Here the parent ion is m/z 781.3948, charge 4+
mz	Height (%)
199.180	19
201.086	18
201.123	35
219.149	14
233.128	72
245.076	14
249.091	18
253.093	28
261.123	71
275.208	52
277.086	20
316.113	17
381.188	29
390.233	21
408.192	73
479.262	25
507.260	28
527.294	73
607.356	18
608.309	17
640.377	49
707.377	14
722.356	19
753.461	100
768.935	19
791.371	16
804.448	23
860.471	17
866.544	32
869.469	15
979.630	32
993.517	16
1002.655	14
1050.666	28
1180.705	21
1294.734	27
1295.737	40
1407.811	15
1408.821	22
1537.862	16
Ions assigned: int EA = 201.086, b2 = 201.123, int PY-CO = 233.128, int DE = 245.076, int TM(ox) = 249.091, int HD = 253.093, int PY = 261.123, y2 = 275.208, int M(ox)E = 277.086, int DEA = 316.113, int HDK = 381.188, y3 = 390.233, int PYF = 408.192, int LIHD = 479.262, int PYFV = 507.260, y4 = 527.294, b5 = 608.309, y5 = 640.377, b6 = 707.377, y6 = 753.461, y13++ = 768.935, y14++ = 804.448, y7 = 866.544, y8 = 979.630, y9 = 1050.666, y11 = 1294.734, y11 iso1 = 1295.737, y12 = 1407.811, y12 iso1 = 1408.821
Leading candidate: LSPYFVTNSETM(ox)EAELDEALILIHDKK
Match probability: 99%
Calculated mass: 3121.5529 Da | Error: -0.9 ppm | Share of listed intensity explained: 84% | Protein's organism: Chlorobaculum tepidum | Order taken from the database: L1-S2, P3-F5, T7-E13, D17-E18

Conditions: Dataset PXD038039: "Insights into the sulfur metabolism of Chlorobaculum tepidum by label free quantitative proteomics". The sample material stems from Chlorobaculum tepidum TLS. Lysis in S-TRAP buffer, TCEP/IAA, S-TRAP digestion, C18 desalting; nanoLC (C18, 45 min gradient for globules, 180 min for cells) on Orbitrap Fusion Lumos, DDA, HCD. Recorded for this sample: material: whole cell lysate; time: 40 hours post incubation. Protease used: trypsin. Frag. method: HCD.